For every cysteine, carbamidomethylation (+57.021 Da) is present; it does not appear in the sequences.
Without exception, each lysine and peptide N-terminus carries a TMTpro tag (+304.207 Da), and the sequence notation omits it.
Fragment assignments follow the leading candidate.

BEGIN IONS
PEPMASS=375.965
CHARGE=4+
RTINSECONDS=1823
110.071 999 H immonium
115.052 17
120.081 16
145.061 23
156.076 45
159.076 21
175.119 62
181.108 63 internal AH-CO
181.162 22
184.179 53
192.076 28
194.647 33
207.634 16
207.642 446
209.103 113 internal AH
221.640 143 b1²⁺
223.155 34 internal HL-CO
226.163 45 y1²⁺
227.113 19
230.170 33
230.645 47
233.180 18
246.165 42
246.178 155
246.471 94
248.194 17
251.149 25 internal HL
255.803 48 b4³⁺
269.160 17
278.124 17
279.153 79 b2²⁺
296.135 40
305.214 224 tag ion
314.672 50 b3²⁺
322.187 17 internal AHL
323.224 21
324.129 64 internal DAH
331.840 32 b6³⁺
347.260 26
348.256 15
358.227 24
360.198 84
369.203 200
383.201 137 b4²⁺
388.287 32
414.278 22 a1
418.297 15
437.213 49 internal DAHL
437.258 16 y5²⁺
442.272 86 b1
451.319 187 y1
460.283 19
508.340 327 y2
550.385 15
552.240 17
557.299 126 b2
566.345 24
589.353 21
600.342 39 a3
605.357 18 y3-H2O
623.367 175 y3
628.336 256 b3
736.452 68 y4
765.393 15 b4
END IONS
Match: HDAHLN[Deamidated]GK (confidence 0.99)
Monoisotopic mass: 1499.8342 Da
Share of listed intensity explained: 66%
Cleavages seen: 7 of 7
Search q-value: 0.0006
Precursor neutral mass: 1499.831 Da
Order not shown by the fragments: none

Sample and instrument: Sampled organism(s): Homo sapiens. Protease used: trypsin. Spectra from Orbitrap Exploris 480, fragmentation method HCD.